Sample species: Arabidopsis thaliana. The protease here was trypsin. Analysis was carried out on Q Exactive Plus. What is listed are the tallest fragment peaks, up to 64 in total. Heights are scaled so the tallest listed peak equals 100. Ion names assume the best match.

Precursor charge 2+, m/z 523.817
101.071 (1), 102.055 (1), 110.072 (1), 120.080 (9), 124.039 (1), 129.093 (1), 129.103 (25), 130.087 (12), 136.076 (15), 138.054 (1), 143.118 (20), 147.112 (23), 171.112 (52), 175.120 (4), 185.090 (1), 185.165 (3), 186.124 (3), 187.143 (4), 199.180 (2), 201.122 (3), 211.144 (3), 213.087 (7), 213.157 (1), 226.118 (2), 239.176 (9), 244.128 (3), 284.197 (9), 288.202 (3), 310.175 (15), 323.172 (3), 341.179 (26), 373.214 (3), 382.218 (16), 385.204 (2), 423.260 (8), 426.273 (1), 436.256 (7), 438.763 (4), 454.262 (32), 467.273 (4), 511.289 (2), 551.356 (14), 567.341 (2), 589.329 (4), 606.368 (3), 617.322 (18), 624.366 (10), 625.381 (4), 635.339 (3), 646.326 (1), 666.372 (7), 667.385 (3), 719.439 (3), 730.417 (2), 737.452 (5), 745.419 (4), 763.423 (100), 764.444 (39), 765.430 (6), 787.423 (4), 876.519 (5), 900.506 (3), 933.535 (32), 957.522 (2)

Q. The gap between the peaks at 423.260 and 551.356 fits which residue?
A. With a residue mass of 128.095, lysine (K) matches the gap of 128.096.

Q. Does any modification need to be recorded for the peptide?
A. The answer is no.

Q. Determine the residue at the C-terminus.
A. Lysine, K.

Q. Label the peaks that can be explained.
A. 763.423 y6; 171.112 b2; 454.262 LPDK internal; 933.535 y8; 341.179 PDK internal; 129.103 y1-H2O; 147.112 y1; 143.118 a2; 617.322 PDKIY internal; 382.218 y6++; 310.175 y2; 136.076 Y immonium; 551.356 y4; 130.087 y1-NH3; 624.366 b6; 284.197 b3; 423.260 y3; 213.087 PD internal; 666.372 y5; 876.519 y7; 737.452 b7; 745.419 y6-H2O; 467.273 y8++; 438.763 y7++; 719.439 b7-H2O; 373.214 y6-H2O++; 244.128 DK internal; 900.506 b8; 211.144 LP internal; 606.368 b6-H2O; 185.090 PD-CO internal

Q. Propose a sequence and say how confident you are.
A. {"IGLPDKIYK": 0.99}

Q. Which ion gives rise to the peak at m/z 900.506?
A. mz=900.506; ion=b8; description=the first 8 residues (IGLPDKIY), charge 1+

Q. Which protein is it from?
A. 23.6 kDa heat shock protein, mitochondrial (HSP23.6, Q96331), residues 168 to 176.

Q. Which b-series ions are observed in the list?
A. b2, b3, b6, b7 and b8.

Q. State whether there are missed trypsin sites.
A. 1 altogether: after K6.